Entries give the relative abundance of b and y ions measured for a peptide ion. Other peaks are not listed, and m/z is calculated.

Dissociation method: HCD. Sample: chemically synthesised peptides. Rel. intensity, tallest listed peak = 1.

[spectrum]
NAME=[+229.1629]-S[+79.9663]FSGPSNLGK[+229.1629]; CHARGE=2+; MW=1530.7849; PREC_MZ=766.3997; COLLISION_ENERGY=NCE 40
Peak	Ion m/z	INTENSITY	Annotation
1	376.28	0.600	y1
2	397.17	0.280	b1
3	433.30	1.000	y2
4	546.38	0.470	y3
5	660.42	0.250	y4
6	688.29	0.030	b4
7	747.46	0.110	y5
8	844.51	0.260	y6
9	901.53	0.260	y7
10	988.56	0.140	y8
11	1135.63	0.090	y9

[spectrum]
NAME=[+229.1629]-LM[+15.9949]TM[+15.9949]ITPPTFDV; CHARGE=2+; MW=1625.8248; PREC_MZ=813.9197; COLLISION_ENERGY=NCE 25
Peak	Ion m/z	INTENSITY	Annotation
1	233.11	0.020	y2
2	343.25	0.030	b1
3	380.18	0.030	y3
4	578.28	0.040	y5
5	675.33	0.950	y6
6	738.37	0.020	b4
7	776.38	0.050	y7
8	851.46	0.120	b5
9	952.50	1.000	b6
10	1247.66	0.050	b9

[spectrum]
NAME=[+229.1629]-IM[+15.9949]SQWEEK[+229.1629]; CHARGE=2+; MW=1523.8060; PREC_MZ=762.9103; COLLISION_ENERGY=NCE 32
Peak	Ion m/z	INTENSITY	Annotation
1	343.25	1.000	b1
2	376.28	0.786	y1
3	490.29	0.250	b2
4	505.32	0.661	y2
5	577.32	0.089	b3
6	634.36	0.428	y3
7	705.38	0.250	b4
8	820.44	0.571	y4
9	891.46	0.107	b5
10	948.50	0.268	y5
11	1020.50	0.179	b6
12	1035.53	0.536	y6
13	1149.54	0.196	b7
14	1182.57	0.232	y7

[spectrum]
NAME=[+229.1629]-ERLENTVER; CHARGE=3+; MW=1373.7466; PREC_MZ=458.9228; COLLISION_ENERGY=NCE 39
Peak	Ion m/z	INTENSITY	Annotation
1	175.12	1.000	y1
2	258.16	0.280	b2++
3	304.16	0.240	y2
4	314.70	0.030	b3++
5	359.21	0.180	b1
6	379.22	0.170	b4++
7	403.23	0.210	y3
8	436.25	0.260	b5++
9	486.77	0.310	b6++
10	504.28	0.240	y4
11	508.78	0.100	y8++
12	515.31	0.020	b2
13	536.30	0.080	b7++
14	600.82	0.160	b8++
15	618.32	0.300	y5
16	747.36	0.170	y6
17	757.44	0.030	b4
18	860.45	0.170	y7
19	871.48	0.040	b5
20	972.53	0.060	b6

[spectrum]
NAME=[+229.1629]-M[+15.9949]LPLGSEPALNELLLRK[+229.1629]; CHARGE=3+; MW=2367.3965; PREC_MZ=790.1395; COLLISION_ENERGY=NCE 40
Peak	Ion m/z	INTENSITY	Annotation
1	266.69	0.010	y2++
2	323.23	0.020	y3++
3	376.28	0.440	y1
4	377.21	0.570	b1
5	379.78	0.030	y4++
6	436.32	0.260	y5++
7	490.29	0.270	b2
8	500.84	0.040	y6++
9	532.38	0.080	y2
10	557.86	0.060	y7++
11	587.34	0.010	b3
12	614.40	0.080	y8++
13	645.46	0.080	y3
14	649.92	0.030	y9++
15	698.45	1.000	y10++
16	700.43	0.060	b4
17	757.45	0.090	b5
18	758.54	0.100	y4
19	762.97	0.150	y11++
20	806.49	0.120	y12++
21	835.00	0.390	y13++
22	844.48	0.050	b6
23	871.63	0.170	y5
24	891.54	0.220	y14++
25	940.06	0.940	y15++
26	973.52	0.190	b7
27	996.61	0.130	y16++
28	1000.67	0.100	y6
29	1114.71	0.280	y7
30	1141.61	0.040	b9
31	1227.80	0.160	y8
32	1254.70	0.020	b10
33	1298.84	0.110	y9
34	1395.89	0.710	y10
35	1497.78	0.010	b12
36	1524.93	0.080	y11
37	1611.96	0.070	y12
38	1668.98	0.170	y13
39	1782.07	0.060	y14
40	1879.12	0.070	y15
41	1993.14	0.020	b16

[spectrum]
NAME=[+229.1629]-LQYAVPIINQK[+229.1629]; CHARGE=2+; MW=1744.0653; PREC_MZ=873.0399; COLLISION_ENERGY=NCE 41
Peak	Ion m/z	INTENSITY	Annotation
1	343.25	0.600	b1
2	376.28	0.310	y1
3	471.31	0.840	b2
4	504.33	0.200	y2
5	618.38	0.350	y3
6	634.38	0.750	b3
7	705.41	1.000	b4
8	731.46	0.200	y4
9	804.48	0.420	b5
10	844.55	0.040	y5
11	901.53	0.020	b6
12	941.60	0.370	y6
13	1014.62	0.040	b7
14	1040.67	0.040	y7
15	1111.70	0.020	y8

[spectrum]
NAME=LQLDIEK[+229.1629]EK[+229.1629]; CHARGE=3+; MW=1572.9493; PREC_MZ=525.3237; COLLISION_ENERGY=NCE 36
Peak	Ion m/z	INTENSITY	Annotation
1	242.15	0.310	b2
2	355.23	0.010	b3
3	376.28	0.290	y1
4	431.79	0.180	y3++
5	470.26	0.010	b4
6	496.31	0.290	y4++
7	505.32	0.100	y2
8	552.86	0.380	y5++
9	610.37	0.600	y6++
10	666.91	1.000	y7++
11	730.94	0.060	y8++
12	991.62	0.010	y4

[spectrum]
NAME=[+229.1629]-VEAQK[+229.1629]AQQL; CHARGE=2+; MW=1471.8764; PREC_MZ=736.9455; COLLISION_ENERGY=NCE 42
Peak	Ion m/z	INTENSITY	Annotation
1	132.10	0.020	y1
2	260.16	0.050	y2
3	329.24	0.770	b1
4	458.28	1.000	b2
5	507.82	0.570	b5++
6	529.32	0.620	b3
7	543.34	0.430	b6++
8	607.37	0.580	b7++
9	657.38	0.790	b4
10	671.40	0.190	b8++
11	816.51	0.220	y5
12	944.57	0.110	y6
13	1014.63	0.090	b5
14	1015.61	0.150	y7
15	1085.67	0.040	b6
16	1144.65	0.180	y8

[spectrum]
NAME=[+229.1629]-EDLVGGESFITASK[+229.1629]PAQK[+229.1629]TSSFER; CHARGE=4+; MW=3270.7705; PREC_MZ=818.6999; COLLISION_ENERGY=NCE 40
Peak	Ion m/z	INTENSITY	Annotation
1	175.12	0.510	y1
2	226.12	0.010	y3++
3	304.16	0.040	y2
4	359.21	0.210	b1
5	451.23	0.030	y3
6	474.24	1.000	b2
7	538.26	0.050	y4
8	542.30	0.020	y7++
9	579.67	0.030	y11+++
10	587.32	0.840	b3
11	606.33	0.030	y8++
12	608.68	0.050	y12+++
13	625.29	0.080	y5
14	632.36	0.070	y13+++
15	641.85	0.030	y9++
16	666.05	0.120	y14+++
17	686.39	0.820	b4
18	690.38	0.390	y10++
19	703.74	0.070	y15+++
20	726.34	0.100	y6
21	743.41	0.320	b5
22	752.76	0.050	y16+++
23	781.77	0.060	y17+++
24	800.44	0.450	b6
25	843.80	0.010	y19+++
26	849.49	0.010	b18+++
27	862.80	0.030	y20+++
28	869.01	0.090	y11++
29	895.83	0.020	y21+++
30	912.52	0.250	y12++
31	929.48	0.480	b7
32	933.52	0.070	y22+++
33	947.02	0.070	b14++
34	948.04	0.280	y13++
35	998.57	0.710	y14++
36	1016.51	0.540	b8
37	1055.11	0.220	y15++
38	1083.60	0.060	y7
39	1095.10	0.040	b17++
40	1128.64	0.070	y16++
41	1163.58	0.280	b9
42	1172.16	0.070	y17++
43	1211.66	0.040	y8
44	1236.68	0.020	y18++
45	1265.19	0.040	y19++
46	1276.66	0.070	b10
47	1282.70	0.030	y9
48	1293.70	0.100	y20++
49	1343.23	0.020	y21++
50	1377.71	0.030	b11
51	1379.75	0.350	y10
52	1448.75	0.020	b12
53	1457.29	0.010	y23++
54	1535.78	0.020	b13

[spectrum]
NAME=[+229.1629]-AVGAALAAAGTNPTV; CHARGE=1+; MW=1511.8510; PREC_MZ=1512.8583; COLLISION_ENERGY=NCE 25
Peak	Ion m/z	INTENSITY	Annotation
1	316.19	0.060	y3
2	400.28	0.100	b2
3	528.33	0.070	b4
4	599.37	0.190	b5
5	659.34	0.050	y7
6	712.46	0.330	b6
7	783.49	0.550	b7
8	854.53	0.680	b8
9	925.57	0.660	b9
10	982.59	0.220	b10
11	1083.64	0.450	b11
12	1113.59	0.050	y13
13	1197.68	1.000	b12
14	1395.78	0.130	b14

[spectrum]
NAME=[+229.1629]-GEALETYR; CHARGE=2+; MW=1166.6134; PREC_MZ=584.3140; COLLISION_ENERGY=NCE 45
Peak	Ion m/z	INTENSITY	Annotation
1	175.12	1.000	y1
2	287.19	0.050	b1
3	338.18	0.060	y2
4	416.23	0.210	b2
5	439.23	0.100	y3
6	487.27	0.320	b3
7	600.36	0.250	b4
8	729.40	0.240	b5
9	752.39	0.060	y6
10	830.45	0.040	b6

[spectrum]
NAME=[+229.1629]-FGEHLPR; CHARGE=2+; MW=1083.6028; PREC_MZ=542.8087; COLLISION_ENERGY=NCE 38
Peak	Ion m/z	INTENSITY	Annotation
1	175.12	0.370	y1
2	272.17	0.480	y2
3	350.68	0.510	b4++
4	354.69	0.020	y6++
5	377.24	0.170	b1
6	385.26	0.130	y3
7	407.23	0.070	b5++
8	434.26	0.120	b2
9	455.75	0.020	b6++
10	522.31	0.590	y4
11	563.30	0.940	b3
12	651.36	0.020	y5
13	700.36	1.000	b4
14	708.38	0.250	y6
15	813.45	0.390	b5

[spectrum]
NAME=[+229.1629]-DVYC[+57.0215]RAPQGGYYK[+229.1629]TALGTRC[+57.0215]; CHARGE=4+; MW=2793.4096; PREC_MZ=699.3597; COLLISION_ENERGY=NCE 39
Peak	Ion m/z	INTENSITY	Annotation
1	179.05	0.410	y1
2	335.15	0.090	y2
3	345.20	1.000	b1
4	436.20	0.040	y3
5	444.27	0.840	b2
6	462.23	0.690	b5++
7	493.22	0.240	y4
8	497.75	0.110	b6++
9	546.28	0.040	b7++
10	568.33	0.060	y8++
11	600.98	0.030	y14+++
12	606.30	0.180	y5
13	607.33	0.760	b3
14	610.31	0.080	b8++
15	638.82	0.040	b9++
16	649.86	0.070	y9++
17	667.33	0.200	b10++
18	673.02	0.150	b13+++
19	677.34	0.260	y6
20	706.70	0.170	b14+++
21	730.04	0.050	y17+++
22	730.38	0.200	b15+++
23	731.39	0.040	y10++
24	748.86	0.170	b11++
25	759.90	0.060	y11++
26	767.36	0.190	b4
27	768.07	0.070	b16+++
28	778.39	0.250	y7
29	784.39	0.220	y18+++
30	787.08	0.080	b17+++
31	788.41	0.220	y12++
32	817.41	0.130	y19+++
33	820.76	0.070	b18+++
34	830.39	0.080	b12++
35	852.44	0.100	y13++
36	900.97	0.250	y14++
37	923.46	0.040	b5
38	936.49	0.100	y15++
39	994.50	0.030	b6
40	1575.82	0.030	y12